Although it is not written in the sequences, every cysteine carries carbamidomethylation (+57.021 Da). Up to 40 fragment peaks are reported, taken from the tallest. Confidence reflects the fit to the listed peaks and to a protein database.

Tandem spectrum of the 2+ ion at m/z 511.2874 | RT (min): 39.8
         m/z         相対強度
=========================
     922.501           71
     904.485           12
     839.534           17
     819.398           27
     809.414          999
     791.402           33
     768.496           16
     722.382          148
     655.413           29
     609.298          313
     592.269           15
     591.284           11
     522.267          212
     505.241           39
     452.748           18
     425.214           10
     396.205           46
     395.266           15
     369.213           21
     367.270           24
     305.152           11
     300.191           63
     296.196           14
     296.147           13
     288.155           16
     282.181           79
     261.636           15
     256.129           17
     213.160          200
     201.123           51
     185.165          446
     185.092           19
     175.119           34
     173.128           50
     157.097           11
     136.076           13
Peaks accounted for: 175.119 (y1) | 425.214 (y3) | 522.267 (y4) | 261.636 (y4^2) | 609.298 (y5) | 305.152 (y5^2) | 722.382 (y6) | 809.414 (y7) | 922.501 (y8) | 213.160 (b2) | 300.191 (b3) | 505.241 (y4-NH3) | 591.284 (y5-H2O) | 592.269 (y5-NH3) | 296.147 (y5-H2O^2) | 791.402 (y7-H2O) | 396.205 (y7-H2O^2) | 904.485 (y8-H2O) | 452.748 (y8-H2O^2) | 282.181 (b3-H2O) | 395.266 (b4-H2O) | 185.165 (a2) | 157.097 (internal SP-CO) | 173.128 (internal LS-CO) | 185.092 (internal SP) | 201.123 (internal LS) | 288.155 (internal SLS) | 136.076 (immonium Y)
Match: VLSLSPSYR, probability 0.99
Formula: C46H76N12O14 | Calculated monoisotopic mass: 1020.5604 Da | Intensity explained: 95% | Cleavages seen: 7 of 8 | Protein: Cyclin-dependent kinase 5 activator 1 (CDK5R1, Q15078) | Position in protein: 4-12 | Stretches of unproven order: S7-Y8

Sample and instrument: Sampled organism(s): Homo sapiens. Fragmentation was done with HCD.